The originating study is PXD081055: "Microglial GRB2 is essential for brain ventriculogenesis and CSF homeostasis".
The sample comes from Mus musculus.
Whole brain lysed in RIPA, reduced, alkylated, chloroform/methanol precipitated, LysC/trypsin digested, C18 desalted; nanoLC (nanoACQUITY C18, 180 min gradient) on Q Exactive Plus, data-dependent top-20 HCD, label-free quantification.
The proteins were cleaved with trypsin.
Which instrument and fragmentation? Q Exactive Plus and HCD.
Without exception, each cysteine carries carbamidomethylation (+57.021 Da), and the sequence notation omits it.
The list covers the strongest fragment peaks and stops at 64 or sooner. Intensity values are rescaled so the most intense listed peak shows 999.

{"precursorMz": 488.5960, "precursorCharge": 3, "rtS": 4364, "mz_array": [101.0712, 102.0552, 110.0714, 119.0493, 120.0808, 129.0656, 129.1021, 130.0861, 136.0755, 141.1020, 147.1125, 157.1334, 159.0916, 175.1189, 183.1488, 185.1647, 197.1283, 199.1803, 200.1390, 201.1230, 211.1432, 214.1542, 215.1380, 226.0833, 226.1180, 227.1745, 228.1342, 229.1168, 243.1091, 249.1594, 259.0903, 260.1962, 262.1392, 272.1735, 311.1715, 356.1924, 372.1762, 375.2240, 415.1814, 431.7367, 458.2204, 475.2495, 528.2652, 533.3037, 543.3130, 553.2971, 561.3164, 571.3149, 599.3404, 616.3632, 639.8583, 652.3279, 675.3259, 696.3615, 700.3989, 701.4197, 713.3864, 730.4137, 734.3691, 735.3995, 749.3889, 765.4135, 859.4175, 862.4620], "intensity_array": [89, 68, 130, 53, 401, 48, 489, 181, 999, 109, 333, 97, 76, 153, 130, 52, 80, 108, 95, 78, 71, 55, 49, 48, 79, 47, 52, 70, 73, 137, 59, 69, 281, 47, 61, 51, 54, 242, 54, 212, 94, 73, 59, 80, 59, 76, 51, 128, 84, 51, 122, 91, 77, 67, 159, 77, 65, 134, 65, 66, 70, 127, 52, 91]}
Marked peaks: 147.1125 (y_1 +K) | 262.1392 (y_2 +D) | 375.2240 (y_3 +L) | 616.3632 (y_5 +QL) | 730.4137 (y_6 +N) | 200.1390 (b_2 +AK) | 458.2204 (b_4 +EE) | 571.3149 (b_5 +I) | 734.3691 (b_6 +Y) | 129.1021 (y_1-H2O) | 130.0861 (y_1-NH3) | 599.3404 (y_5-NH3) | 713.3864 (y_6-NH3) | 311.1715 (b_3-H2O) | 553.2971 (b_5-H2O) | 543.3130 (a_5) | 356.1924 (internal-NQL) | 372.1762 (internal-EEI) | 101.0712 (imm(Q)) | 102.0552 (imm(E)) | 136.0755 (imm(Y))
Proposed peptide: AKEEIYNQLLDK (confidence 99%)
Modified residues: none
Formula: C65H106N16O22
Theoretical neutral mass: 1462.7668 Da
Precursor error: -0.4 ppm
Organism: Mus musculus
Measured neutral mass: 1462.766 Da